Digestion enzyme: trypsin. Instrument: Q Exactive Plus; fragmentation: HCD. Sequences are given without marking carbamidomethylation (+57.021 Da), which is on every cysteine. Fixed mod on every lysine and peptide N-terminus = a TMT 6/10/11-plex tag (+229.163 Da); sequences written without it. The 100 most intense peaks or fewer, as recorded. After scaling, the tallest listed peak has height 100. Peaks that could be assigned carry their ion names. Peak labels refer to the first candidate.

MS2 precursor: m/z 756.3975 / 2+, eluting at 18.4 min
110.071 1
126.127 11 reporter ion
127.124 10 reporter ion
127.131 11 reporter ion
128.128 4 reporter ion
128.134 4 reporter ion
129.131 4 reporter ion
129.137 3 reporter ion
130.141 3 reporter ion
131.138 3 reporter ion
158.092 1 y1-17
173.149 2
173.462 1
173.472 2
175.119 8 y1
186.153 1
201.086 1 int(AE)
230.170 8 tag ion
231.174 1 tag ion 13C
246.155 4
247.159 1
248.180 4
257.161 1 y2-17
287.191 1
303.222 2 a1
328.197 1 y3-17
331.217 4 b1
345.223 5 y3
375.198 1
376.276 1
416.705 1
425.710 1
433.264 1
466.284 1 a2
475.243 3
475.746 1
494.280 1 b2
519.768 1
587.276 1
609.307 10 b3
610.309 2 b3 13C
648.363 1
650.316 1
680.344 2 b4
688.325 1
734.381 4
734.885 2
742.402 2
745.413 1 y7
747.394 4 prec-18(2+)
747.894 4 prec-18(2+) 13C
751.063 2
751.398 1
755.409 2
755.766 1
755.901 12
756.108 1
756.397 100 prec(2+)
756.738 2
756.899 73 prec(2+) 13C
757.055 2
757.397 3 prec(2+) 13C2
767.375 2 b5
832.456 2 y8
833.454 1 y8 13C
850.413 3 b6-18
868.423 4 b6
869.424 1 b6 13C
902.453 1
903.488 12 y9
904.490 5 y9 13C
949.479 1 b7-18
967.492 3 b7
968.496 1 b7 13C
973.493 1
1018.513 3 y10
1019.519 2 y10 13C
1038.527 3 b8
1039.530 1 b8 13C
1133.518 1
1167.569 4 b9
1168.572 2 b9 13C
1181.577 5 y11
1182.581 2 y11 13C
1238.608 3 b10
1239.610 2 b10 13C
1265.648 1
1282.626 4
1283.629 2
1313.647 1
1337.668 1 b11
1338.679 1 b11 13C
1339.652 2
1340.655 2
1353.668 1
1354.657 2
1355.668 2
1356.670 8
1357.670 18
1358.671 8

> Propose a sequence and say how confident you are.
TYDASTVAEAVR [0.99]

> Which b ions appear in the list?
b1, b2, b3, b4, b5, b6, b7, b8, b9, b10 and b11.

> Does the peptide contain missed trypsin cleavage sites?
No, none.